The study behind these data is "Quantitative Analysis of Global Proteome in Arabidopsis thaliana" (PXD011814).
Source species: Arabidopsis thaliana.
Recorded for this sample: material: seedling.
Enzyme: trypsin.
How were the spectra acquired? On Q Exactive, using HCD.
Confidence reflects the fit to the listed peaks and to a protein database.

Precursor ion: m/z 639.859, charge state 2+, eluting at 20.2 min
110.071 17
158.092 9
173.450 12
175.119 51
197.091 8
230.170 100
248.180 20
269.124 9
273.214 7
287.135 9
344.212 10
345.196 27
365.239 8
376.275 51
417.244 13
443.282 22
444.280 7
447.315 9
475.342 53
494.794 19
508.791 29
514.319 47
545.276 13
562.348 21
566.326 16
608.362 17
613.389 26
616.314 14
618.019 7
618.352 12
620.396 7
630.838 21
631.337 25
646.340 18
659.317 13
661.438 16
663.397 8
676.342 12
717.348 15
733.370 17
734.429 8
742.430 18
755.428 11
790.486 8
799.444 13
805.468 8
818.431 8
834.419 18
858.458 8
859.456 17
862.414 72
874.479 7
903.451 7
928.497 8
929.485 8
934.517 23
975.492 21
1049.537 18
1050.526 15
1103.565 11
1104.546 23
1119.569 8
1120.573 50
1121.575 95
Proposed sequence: [+229.1629]-DAEATWK[+229.1629] (0.95)
Formula: C52[13C]8H93N11[15N]2O17; Theoretical neutral mass: 1277.7021 Da; Bonds covered: 5 of 6; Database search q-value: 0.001; Stretches of unproven order: A2-E3
Peak annotations:
- y1, 376.275
- y2, 562.348
- y3, 663.397
- y4, 734.429
- y6, 934.517
- b1, 345.196
- b3, 545.276
- b4, 616.314
- b5, 717.348
- b6, 903.451
- p-NH3^2, 631.337
- whole tag, 230.170